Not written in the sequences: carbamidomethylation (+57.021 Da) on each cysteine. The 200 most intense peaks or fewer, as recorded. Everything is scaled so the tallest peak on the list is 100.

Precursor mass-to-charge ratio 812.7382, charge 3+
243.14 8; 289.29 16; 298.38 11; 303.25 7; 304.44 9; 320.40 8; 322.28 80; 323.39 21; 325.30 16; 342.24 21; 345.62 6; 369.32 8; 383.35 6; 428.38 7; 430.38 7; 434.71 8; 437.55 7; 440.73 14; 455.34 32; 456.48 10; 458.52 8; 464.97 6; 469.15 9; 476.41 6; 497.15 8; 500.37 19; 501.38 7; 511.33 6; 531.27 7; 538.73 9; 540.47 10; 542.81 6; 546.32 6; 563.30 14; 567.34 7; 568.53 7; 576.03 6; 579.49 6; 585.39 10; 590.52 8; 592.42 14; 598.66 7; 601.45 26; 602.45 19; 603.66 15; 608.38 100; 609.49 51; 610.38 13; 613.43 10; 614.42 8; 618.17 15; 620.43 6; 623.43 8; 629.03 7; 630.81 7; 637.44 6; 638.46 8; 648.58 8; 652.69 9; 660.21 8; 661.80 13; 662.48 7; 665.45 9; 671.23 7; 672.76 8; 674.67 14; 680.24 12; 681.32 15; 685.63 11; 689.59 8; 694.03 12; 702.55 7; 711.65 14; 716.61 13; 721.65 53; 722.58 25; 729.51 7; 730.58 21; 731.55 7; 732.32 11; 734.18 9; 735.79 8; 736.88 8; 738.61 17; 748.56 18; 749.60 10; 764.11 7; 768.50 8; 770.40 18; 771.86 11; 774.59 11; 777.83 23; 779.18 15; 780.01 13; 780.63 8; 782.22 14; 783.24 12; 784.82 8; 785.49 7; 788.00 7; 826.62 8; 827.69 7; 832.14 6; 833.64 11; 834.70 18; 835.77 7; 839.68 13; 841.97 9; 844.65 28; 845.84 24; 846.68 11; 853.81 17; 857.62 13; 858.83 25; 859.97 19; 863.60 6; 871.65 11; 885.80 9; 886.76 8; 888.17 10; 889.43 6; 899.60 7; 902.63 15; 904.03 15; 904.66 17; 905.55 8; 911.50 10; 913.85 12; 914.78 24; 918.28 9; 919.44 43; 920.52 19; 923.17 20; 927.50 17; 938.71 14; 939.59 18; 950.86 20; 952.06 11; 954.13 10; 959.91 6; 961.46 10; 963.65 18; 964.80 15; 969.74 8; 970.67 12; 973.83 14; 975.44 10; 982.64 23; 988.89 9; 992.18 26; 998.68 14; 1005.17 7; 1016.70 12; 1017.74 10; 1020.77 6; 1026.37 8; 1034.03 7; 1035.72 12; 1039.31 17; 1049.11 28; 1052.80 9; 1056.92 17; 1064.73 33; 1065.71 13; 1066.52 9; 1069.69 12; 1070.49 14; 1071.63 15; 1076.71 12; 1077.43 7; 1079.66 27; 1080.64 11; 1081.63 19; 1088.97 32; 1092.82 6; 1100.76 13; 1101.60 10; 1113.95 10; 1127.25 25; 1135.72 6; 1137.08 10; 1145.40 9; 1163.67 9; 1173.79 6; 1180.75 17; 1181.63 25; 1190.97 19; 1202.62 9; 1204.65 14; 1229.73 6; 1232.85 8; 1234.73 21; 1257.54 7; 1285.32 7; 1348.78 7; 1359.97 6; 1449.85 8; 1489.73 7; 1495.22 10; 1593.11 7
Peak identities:
  298.38 y2 +LR(+10)
  369.32 y3 +A
  500.37 y4 +M
  601.45 y5 +T
  919.44 y8 +NGF
  1079.66 y9 +C
  1180.75 y10 +T
  243.14 b2 +NQ
  342.24 b3 +V
  455.34 b4 +L
  844.65 b7 +FQN
  629.03 b11^2+
  730.58 b6 or y6-H2O
  748.56 y6 or y13^2+
  456.48 b4 isotope
  501.38 y4 isotope
  920.52 y8 isotope
  1080.64 y9 isotope
Possible peptides:
1) NQVLFQNPDSLTCNGFTMALR(+10) (prob. 99%)
PTMs: a heavy SILAC label on R21
Molecular formula: C98[13C]6H164N26[15N]4O33S2
Calculated mass: 2435.1601 Da
Measured neutral mass: 2435.193 Da
Residues whose order the peaks leave open: N1-Q2, F5-N7, P8-L11, N14-F16, L20-R21

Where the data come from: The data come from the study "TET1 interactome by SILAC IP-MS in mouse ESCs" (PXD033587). The sample was taken from Mus musculus. Sample conditions: material: embryonic stem cells; silac mix: empty vector IP (light) vs Tet1 FLAG IP (heavy). Proteins were subjected to digestion with trypsin. Mass spectrometer LTQ Orbitrap Velos, fragmentation CID. Fragment m/z values are accurate only to about 0.5.